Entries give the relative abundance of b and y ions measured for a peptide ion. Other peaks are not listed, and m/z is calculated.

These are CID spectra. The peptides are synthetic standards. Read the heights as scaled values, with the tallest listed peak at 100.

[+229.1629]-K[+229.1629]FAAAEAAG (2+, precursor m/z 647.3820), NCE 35
438.7890   9 (b4^2+)
474.3076   12 (b5^2+)
538.8289   74 (b6^2+)
560.2675   5 (y7)
574.3474   100 (b7^2+)
587.4281   4 (b1)
609.8660   67 (b8^2+)
734.4965   1 (b2)
805.5336   2 (b3)
876.5707   3 (b4)
947.6078   3 (b5)
1076.6505   3 (b6)

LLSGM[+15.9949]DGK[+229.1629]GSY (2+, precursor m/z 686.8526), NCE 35
227.1754   2 (b2)
269.1132   1 (y2)
314.2074   3 (b3)
326.1347   2 (y3)
370.7107   2 (y5^2+)
428.2241   1 (y6^2+)
501.7418   6 (y7^2+)
518.2643   4 (b5)
524.2889   14 (b8^2+)
530.2526   18 (y8^2+)
552.7997   8 (b9^2+)
573.7686   100 (y9^2+)
596.3157   38 (b10^2+)
630.3106   10 (y10^2+)
633.2913   13 (b6)
740.4140   24 (y5)
855.4410   22 (y6)
1002.4764   4 (y7)
1047.5706   1 (b8)
1059.4978   9 (y8)
1146.5299   14 (y9)

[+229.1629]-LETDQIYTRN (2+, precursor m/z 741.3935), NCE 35
343.2543   8 (b1)
390.2096   2 (y3)
472.2969   16 (b2)
505.7487   1 (y8^2+)
553.2729   8 (y4)
570.2700   2 (y9^2+)
573.3445   6 (b3)
666.3569   9 (y5)
675.3668   41 (b9^2+)
688.3715   100 (b4)
794.4155   68 (y6)
816.4301   16 (b5)
909.4424   5 (y7)
929.5141   21 (b6)
1010.4902   11 (y8)
1092.5775   9 (b7)
1139.5327   12 (y9)
1193.6251   3 (b8)

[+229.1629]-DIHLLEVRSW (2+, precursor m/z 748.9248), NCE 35
292.1292   5 (y2)
345.1971   53 (b1)
411.2578   5 (b5^2+)
448.2303   7 (y3)
458.2812   29 (b2)
475.7791   30 (b6^2+)
520.2878   2 (y8^2+)
525.3133   12 (b7^2+)
547.2987   100 (y4)
576.8298   4 (y9^2+)
595.3401   55 (b3)
603.3638   60 (b8^2+)
646.8798   67 (b9^2+)
676.3413   27 (y5)
708.4242   43 (b4)
789.4254   31 (y6)
821.5082   27 (b5)
902.5094   28 (y7)
950.5508   81 (b6)
1039.5684   43 (y8)
1049.6193   11 (b7)
1152.6523   45 (y9)
1205.7203   2 (b8)
1292.7524   3 (b9)

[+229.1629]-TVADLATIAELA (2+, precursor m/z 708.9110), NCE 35
403.2187   37 (y4)
516.3028   12 (y5)
617.3505   25 (y6)
688.3876   25 (y7)
729.4344   12 (b5)
800.4716   37 (b6)
901.5192   37 (b7)
1014.6033   100 (b8)
1085.6404   25 (b9)
1086.6041   12 (y11)
1214.6830   25 (b10)

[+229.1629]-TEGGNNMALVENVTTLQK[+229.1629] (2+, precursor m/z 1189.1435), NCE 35
331.2179   2 (b1)
376.2757   63 (y1)
460.2605   18 (b2)
504.3343   32 (y2)
517.2819   6 (b3)
574.3034   6 (b4)
617.4184   26 (y3)
687.4137   4 (y10^2+)
688.3463   17 (b5)
718.4661   31 (y4)
802.3893   53 (b6)
819.5137   54 (y5)
902.4954   1 (y14^2+)
918.5822   23 (y6)
931.0062   90 (y15^2+)
933.4297   57 (b7)
959.5169   24 (y16^2+)
1004.4669   94 (b8)
1032.6251   64 (y7)
1117.5509   100 (b9)
1161.6677   89 (y8)
1216.6194   61 (b10)
1260.7361   67 (y9)
1345.6620   48 (b11)
1373.8202   42 (y10)
1444.8573   44 (y11)
1459.7048   27 (b12)
1558.7733   33 (b13)
1575.8977   18 (y12)
1659.8209   11 (b14)
1689.9407   10 (y13)
1760.8687   6 (b15)
1803.9836   3 (y14)
1861.0050   4 (y15)
1873.9526   8 (b16)
1918.0265   15 (y16)

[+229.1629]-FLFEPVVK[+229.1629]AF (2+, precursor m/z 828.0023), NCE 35
377.2386   35 (b1)
490.3227   35 (b2)
583.3445   24 (y8^2+)
594.3813   20 (y3)
637.3911   33 (b3)
639.8866   2 (y9^2+)
693.4497   24 (y4)
709.9442   72 (b8^2+)
745.4628   52 (b9^2+)
766.4337   93 (b4)
792.5181   4 (y5)
863.4865   4 (b5)
889.5709   100 (y6)
962.5549   11 (b6)
1018.6135   24 (y7)
1061.6233   13 (b7)
1165.6819   30 (y8)
1278.7659   20 (y9)

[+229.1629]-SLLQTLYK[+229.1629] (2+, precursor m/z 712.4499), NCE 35
317.2022   32 (b1)
376.2757   53 (y1)
377.2390   10 (y4^2+)
430.2863   58 (b2)
441.2683   1 (y5^2+)
497.8104   1 (y6^2+)
539.3391   100 (y2)
543.3704   80 (b3)
554.3524   3 (y7^2+)
652.4232   54 (y3)
671.4290   73 (b4)
753.4708   77 (y4)
772.4766   45 (b5)
881.5294   63 (y5)
885.5607   50 (b6)
994.6135   54 (y6)
1048.6240   33 (b7)
1107.6975   22 (y7)

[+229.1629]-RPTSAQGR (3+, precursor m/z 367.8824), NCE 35
175.1190   16 (y1)
193.6393   17 (b1^2+)
216.1217   3 (y4^2+)
232.1404   16 (y2)
242.1657   6 (b2^2+)
259.6377   4 (y5^2+)
292.6895   7 (b3^2+)
310.1616   17 (y6^2+)
336.2055   36 (b4^2+)
360.1990   57 (y3)
371.7241   6 (b5^2+)
386.2713   30 (b1)
431.2361   87 (y4)
435.7534   84 (b6^2+)
464.2641   100 (b7^2+)
518.2681   43 (y5)
619.3158   3 (y6)
716.3686   16 (y7)

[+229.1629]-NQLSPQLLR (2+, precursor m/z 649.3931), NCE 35
288.2030   3 (y2)
344.2131   26 (b1)
401.2871   5 (y3)
472.2717   43 (b2)
529.3456   2 (y4)
585.3558   57 (b3)
626.3984   48 (y5)
672.3878   100 (b4)
713.4304   50 (y6)
826.5145   48 (y7)
897.4991   52 (b6)
954.5731   38 (y8)
1010.5832   47 (b7)
1123.6672   58 (b8)

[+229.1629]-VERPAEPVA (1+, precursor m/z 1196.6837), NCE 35
458.2812   7 (b2)
583.3086   2 (y6)
614.3823   18 (b3)
711.4351   1 (b4)
739.4097   20 (y7)
782.4722   13 (b5)
868.4523   3 (y8)
911.5148   100 (b6)
1008.5676   2 (b7)
1107.6360   13 (b8)

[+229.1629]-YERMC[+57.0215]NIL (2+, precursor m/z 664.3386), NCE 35
393.2336   5 (b1)
405.2125   3 (b4^2+)
468.2255   1 (y7^2+)
485.2278   8 (b5^2+)
519.2595   5 (y4)
522.2761   16 (b2)
542.2493   100 (b6^2+)
598.7913   59 (b7^2+)
650.3000   7 (y5)
678.3773   4 (b3)
806.4011   14 (y6)
809.4177   2 (b4)
935.4437   8 (y7)
969.4484   2 (b5)
1083.4913   6 (b6)
1196.5753   1 (b7)

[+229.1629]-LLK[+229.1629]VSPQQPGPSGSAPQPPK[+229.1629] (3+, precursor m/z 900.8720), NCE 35
285.6943   2 (y3^2+)
343.2543   6 (b1)
376.2757   57 (y1)
398.2499   4 (y5^2+)
407.3018   2 (b3^2+)
433.7685   4 (y6^2+)
456.3383   11 (b2)
456.8360   6 (b4^2+)
473.3285   26 (y2)
477.2845   2 (y7^2+)
500.3520   13 (b5^2+)
505.7953   13 (y8^2+)
548.8784   2 (b6^2+)
570.3813   100 (y3)
597.8376   9 (y10^2+)
612.9077   17 (b7^2+)
626.3484   6 (y11^2+)
674.8748   57 (y12^2+)
676.9370   79 (b8^2+)
698.4398   6 (y4)
725.4633   13 (b9^2+)
738.9041   6 (y13^2+)
753.9741   28 (b10^2+)
795.4926   89 (y5)
802.5004   13 (b11^2+)
813.5963   34 (b3)
846.0164   30 (b12^2+)
851.4597   36 (y15^2+)
866.5297   23 (y6)
874.5272   21 (b13^2+)
912.6647   13 (b4)
918.0432   30 (b14^2+)
944.5099   30 (y17^2+)
953.5618   94 (y7)
999.6967   28 (b5)
1002.0881   11 (b16^2+)
1010.5832   15 (y8)
1066.1174   34 (b17^2+)
1096.7494   2 (b6)
1097.6152   13 (y9)
1114.6438   2 (b18^2+)
1123.1389   4 (y18^2+)
1163.1702   9 (b19^2+)
1179.6809   11 (y19^2+)
1194.6680   11 (y10)
1224.8080   17 (b7)
1251.6895   6 (y11)
1348.7422   38 (y12)
1352.8666   72 (b8)
1506.9408   6 (b10)
1906.1162   2 (b15)

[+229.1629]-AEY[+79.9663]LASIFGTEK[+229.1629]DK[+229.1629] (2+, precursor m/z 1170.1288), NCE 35
376.2757   48 (y1)
430.2499   12 (b2)
491.3027   8 (y2)
673.2796   24 (b3)
698.4160   5 (y8^2+)
741.9321   5 (y9^2+)
777.4506   16 (y10^2+)
786.3636   23 (b4)
833.9926   3 (y11^2+)
848.5605   40 (y3)
857.4008   44 (b5)
924.9811   12 (b12^2+)
944.4328   16 (b6)
955.5074   22 (y12^2+)
977.6031   30 (y4)
982.4946   51 (b13^2+)
1020.0287   9 (y13^2+)
1057.5168   20 (b7)
1078.6509   21 (y5)
1135.6724   69 (y6)
1204.5852   31 (b8)
1261.6067   8 (b9)
1282.7407   100 (y7)
1362.6544   3 (b10)
1395.8248   27 (y8)
1482.8568   26 (y9)
1491.6970   11 (b11)
1553.8939   18 (y10)
1666.9780   9 (y11)
1848.9548   7 (b12)
1910.0077   4 (y12)
1963.9818   51 (b13)